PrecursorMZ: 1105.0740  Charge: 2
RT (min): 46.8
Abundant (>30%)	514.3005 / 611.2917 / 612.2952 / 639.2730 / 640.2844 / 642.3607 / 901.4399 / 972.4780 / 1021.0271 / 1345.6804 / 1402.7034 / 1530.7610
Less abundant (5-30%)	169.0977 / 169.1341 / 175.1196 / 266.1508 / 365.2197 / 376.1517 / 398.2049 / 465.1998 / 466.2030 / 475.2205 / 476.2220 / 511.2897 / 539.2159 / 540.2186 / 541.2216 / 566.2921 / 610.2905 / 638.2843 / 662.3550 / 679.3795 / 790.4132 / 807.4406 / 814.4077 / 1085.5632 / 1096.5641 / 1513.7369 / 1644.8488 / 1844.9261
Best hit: PAPVSNLQGPYLASGDQPLER (almost certain)
Modifications: none
Chemical formula: C97H153N27O32
Error: +7.2 ppm
Share of listed intensity explained: 64%
From protein: Voltage-dependent L-type calcium channel subunit beta-1 (CACNB1, Q02641)
Location: 437-457
Neutral mass: 2208.133 Da
Order taken from the database: P1-A2, S5-N6, P10-Y11, G15-D16, P18-E20
Identified fragments: 1402.7034 = y13, 642.3607 = y5, 1021.0271 = y19(2+), 1345.6804 = y12, 972.4780 = y9, 514.3005 = y4, 1530.7610 = y14, 901.4399 = y8, 365.2197 = b4, 511.2897 = int(PVSNL), 807.4406 = b8, 679.3795 = b7, 266.1508 = b3, 1096.5641 = precursor-17(2+), 1844.9261 = y17, 175.1196 = y1, 662.3550 = b7-17, 814.4077 = y7, 1513.7369 = y14-17, 1085.5632 = y10, 790.4132 = b8-17, 169.0977 = b2, 566.2921 = b6, 398.2049 = int(PVSN)

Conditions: Species of origin: Homo sapiens. Fragmented using HCD.